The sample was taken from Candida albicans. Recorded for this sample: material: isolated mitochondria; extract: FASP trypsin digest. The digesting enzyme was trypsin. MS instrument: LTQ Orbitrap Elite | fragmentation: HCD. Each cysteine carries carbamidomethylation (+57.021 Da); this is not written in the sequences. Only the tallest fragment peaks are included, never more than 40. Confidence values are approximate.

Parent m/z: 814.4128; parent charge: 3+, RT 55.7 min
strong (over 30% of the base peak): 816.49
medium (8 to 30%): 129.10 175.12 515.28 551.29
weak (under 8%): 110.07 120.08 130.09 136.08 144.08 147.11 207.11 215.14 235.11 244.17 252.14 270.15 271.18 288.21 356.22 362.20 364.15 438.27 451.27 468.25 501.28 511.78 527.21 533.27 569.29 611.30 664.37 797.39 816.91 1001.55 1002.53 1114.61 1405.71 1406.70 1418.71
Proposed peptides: none found
Measured neutral mass: 2440.217 Da